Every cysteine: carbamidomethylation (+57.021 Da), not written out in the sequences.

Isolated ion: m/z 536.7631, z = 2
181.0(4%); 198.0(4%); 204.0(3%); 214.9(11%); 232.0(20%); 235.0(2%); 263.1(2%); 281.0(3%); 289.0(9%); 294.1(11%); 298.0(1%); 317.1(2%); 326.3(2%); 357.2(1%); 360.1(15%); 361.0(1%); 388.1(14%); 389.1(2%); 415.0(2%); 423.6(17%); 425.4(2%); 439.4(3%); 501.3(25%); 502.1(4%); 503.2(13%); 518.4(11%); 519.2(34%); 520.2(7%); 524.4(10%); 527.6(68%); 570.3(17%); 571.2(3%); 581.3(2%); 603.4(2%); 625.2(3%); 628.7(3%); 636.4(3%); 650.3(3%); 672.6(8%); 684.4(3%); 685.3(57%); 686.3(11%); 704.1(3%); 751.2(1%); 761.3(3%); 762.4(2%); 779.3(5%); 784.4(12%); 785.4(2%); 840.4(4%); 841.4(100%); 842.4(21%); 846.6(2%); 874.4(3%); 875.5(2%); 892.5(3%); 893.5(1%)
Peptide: ACGVDFEIR[Label:13C(6)], probability 99%
Chemical formula: C39[13C]6H71N13O15S
Theoretical neutral mass: 1071.5115 Da
Precursor mass error: +0.2 ppm
Matched intensity: 73%
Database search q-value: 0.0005
Source protein: Beta-arrestin-2 (ARRB2, P32121)
Position in protein: 140-148
Taxon: Homo sapiens
Precursor neutral mass: 1071.512 Da
Peak annotations: 181.0 = y1, 204.0 = a2, 232.0 = b2, 289.0 = b3, 294.1 = y2, 360.1 = a4, 388.1 = b4, 389.1 = b4 13C, 501.3 = y8^2+, 503.2 = b5, 527.6 = precursor-H2O^2+, 570.3 = y4, 571.2 = y4 13C, 650.3 = b6, 685.3 = y5, 686.3 = y5 13C, 761.3 = b7-H2O, 779.3 = b7, 784.4 = y6, 785.4 = y6 13C, 841.4 = y7, 842.4 = y7 13C, 874.4 = b8-H2O, 875.5 = b8-H2O 13C

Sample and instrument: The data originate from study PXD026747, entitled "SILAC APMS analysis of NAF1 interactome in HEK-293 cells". The origin of the sample is Homo sapiens. Affinity purification of GFP-tagged H/ACA RNP proteins (NAF1, NHP2, GAR1) from inducible HEK293 cells with SILAC labelling against control cells without the tagged protein. The aim is to map the interactome and the assembly intermediates of box H/ACA RNPs. Recorded for this sample: strain: Flp-In T-REx 293; material: cells; time: 3 h induction. Proteins were proteolysed with trypsin. The experiment used LTQ Orbitrap Elite as its mass spectrometer. Fragment masses are of low resolution, good to about 0.5 m/z.